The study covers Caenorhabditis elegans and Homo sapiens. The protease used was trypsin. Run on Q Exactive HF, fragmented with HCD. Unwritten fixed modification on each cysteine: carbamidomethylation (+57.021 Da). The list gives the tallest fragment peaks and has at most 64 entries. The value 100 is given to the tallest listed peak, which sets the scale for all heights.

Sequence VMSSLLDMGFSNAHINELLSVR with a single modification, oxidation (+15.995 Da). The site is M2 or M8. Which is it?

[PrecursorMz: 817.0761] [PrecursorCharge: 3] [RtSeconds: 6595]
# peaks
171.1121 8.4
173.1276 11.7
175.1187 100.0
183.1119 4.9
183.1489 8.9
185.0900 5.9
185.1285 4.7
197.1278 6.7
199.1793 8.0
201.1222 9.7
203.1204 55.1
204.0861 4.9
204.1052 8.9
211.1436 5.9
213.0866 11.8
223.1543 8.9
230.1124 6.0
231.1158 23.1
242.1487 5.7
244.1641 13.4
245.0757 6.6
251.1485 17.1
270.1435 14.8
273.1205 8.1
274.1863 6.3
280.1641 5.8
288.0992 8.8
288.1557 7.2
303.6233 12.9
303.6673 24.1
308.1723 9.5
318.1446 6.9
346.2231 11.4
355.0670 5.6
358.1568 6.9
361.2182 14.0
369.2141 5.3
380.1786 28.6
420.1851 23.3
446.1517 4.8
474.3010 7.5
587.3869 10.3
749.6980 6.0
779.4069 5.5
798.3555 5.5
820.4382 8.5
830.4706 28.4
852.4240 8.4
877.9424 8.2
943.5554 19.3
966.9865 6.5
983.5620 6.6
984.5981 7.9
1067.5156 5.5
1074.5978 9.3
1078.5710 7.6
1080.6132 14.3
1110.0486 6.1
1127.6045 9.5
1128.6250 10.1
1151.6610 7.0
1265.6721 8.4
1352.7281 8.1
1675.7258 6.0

Site: M8. Peptide: VMSSLLDM[Oxidation]GFSNAHINELLSVR. The signal assigned to b2 at 231.1158, b3 at 318.1446 and y15^2 at 852.4240 is compatible with M8 and not with M2.

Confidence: secure, 99%
Assignments:
mz,ion
175.12,y1
274.19,y2
361.22,y3
474.30,y4
587.39,y5
830.47,y7
943.56,y8
1080.61,y9
1151.66,y10
1352.73,y12
852.42,y15^2
1110.05,y20^2
231.12,b2
318.14,b3
203.12,a2
173.13,SL-CO internal
183.11,SL-H2O internal
201.12,SL internal
223.15,HI-CO internal
251.15,HI internal
270.14,SSL-H2O internal
273.12,SNA internal
288.16,SSL internal
420.19,FSNA internal